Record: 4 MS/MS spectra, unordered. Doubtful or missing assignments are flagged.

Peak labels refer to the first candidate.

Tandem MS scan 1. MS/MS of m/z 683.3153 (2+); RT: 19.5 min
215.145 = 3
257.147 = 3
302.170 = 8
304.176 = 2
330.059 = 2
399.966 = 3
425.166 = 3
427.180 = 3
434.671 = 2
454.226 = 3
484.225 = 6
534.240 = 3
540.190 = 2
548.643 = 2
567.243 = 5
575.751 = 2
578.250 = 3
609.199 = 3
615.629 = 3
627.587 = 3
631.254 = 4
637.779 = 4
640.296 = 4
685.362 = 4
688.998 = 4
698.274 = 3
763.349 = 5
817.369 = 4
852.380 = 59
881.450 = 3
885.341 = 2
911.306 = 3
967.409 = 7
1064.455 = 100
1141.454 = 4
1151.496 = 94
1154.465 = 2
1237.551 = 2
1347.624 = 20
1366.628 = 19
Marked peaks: 454.226 (y(4)), 640.296 (y(6) +DA), 852.380 (y(8) +PN[+0.9840]), 967.409 (y(9) +D), 1064.455 (y(10) +P), 1151.496 (y(11) +S), 302.170 (b(3) +TLS), 567.243 (y(11)-H2O^2), 425.166 (int(PDPN[+0.9840]))
Match: TLSPDPN[+0.9840]DASGYK
Probability: 0.95
Calculated mass: 1364.6096 Da | Bond coverage: 6 of 12 | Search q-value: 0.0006 | Residues whose order the peaks leave open: T1-L2, P6-N7, D8-A9, S10-K13

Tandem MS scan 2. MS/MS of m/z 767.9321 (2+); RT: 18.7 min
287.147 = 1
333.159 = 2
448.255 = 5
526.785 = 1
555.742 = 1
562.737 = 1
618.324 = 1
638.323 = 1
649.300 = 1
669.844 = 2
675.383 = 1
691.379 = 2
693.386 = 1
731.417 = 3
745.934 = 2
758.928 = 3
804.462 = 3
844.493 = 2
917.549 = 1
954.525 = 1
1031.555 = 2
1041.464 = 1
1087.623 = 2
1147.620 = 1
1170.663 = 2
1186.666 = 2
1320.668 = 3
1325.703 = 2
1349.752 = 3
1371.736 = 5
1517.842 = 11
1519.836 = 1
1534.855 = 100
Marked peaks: 618.324 (y(5)), 731.417 (y(6) +L), 844.493 (y(7) +I), 1087.623 (y(10) +GSV), 1186.666 (y(11) +V), 1349.752 (y(12) +Y), 675.383 (y(12)^2), 448.255 (b(3) +K[+57.0215]YV), 691.379 (b(6) +GSV), 804.462 (b(7) +I), 917.549 (b(8) +L), 1371.736 (b(12)-NH3), 758.928 (prec-H2O^2)
Match: K[+57.0215]YVGSVILNDNKK
Probability: 0.80
Alternatives: [+57.0215]-KYVGSVILNDNKK, 0.10
Localization is not certain.

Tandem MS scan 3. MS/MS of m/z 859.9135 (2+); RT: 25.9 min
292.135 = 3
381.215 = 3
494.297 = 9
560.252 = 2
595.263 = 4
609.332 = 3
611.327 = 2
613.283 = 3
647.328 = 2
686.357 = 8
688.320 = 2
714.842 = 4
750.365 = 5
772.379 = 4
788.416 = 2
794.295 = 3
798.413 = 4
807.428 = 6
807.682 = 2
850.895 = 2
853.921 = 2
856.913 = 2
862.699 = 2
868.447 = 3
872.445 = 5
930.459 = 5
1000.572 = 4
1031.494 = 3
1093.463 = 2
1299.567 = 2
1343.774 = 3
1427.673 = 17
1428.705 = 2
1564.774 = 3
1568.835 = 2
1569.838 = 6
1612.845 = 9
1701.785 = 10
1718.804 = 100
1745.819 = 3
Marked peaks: 381.215 (y(3) +AYK), 494.297 (y(4) +L), 609.332 (y(5) +N[+0.9840]), 772.379 (y(6) +Y), 930.459 (y(8) +GT), 1031.494 (y(9) +T), 1427.673 (y(13)), 292.135 (b(2) +YQ), 560.252 (b(5) +GPN), 1093.463 (b(10)-NH3), 850.895 (prec-H2O^2), 1718.804 (prec)
Match: YQGPNQTGTYN[+0.9840]LAYK
Probability: 0.98
Calculated mass: 1717.7948 Da | Bond coverage: 8 of 14 | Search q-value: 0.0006 | Residues whose order the peaks leave open: Y1-Q2, G3-N5, G8-T9, A13-K15

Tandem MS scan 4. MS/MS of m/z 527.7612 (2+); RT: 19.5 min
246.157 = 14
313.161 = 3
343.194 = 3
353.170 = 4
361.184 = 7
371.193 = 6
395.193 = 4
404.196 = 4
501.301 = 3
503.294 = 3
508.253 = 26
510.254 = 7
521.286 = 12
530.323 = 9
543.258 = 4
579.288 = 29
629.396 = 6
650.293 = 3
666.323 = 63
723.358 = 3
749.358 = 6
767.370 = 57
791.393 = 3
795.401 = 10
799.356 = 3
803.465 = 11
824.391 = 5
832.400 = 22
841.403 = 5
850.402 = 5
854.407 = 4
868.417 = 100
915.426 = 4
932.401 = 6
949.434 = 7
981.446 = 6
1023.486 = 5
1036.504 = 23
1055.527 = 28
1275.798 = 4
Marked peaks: 246.157 (y(2) +AR), 361.184 (y(3) +N[+0.9840]), 508.253 (y(4) +F), 579.288 (y(5) +A), 666.323 (y(6) +S), 767.370 (y(7) +T), 868.417 (y(8) +T), 749.358 (y(7)-H2O), 850.402 (y(8)-H2O), 371.193 (b(4)-H2O)
Match: SVTTSAFN[+0.9840]AR
Probability: 0.99
Calculated mass: 1053.5091 Da | Bond coverage: 7 of 9 | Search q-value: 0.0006 | Residues whose order the peaks leave open: S1-V2, A9-R10

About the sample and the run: The sample analysed here came from Flavobacterium johnsoniae. Outer membrane fractions of Flavobacterium johnsoniae wild type and lolA1 or lolB1 deletion strains grown in rich CYE medium were compared by label-free proteomics. The aim was to see which outer membrane proteins and lipoproteins, especially gliding and Type IX secretion components, depend on LolA1 and LolB1. The protease used was trypsin. Spectra from timsTOF Pro.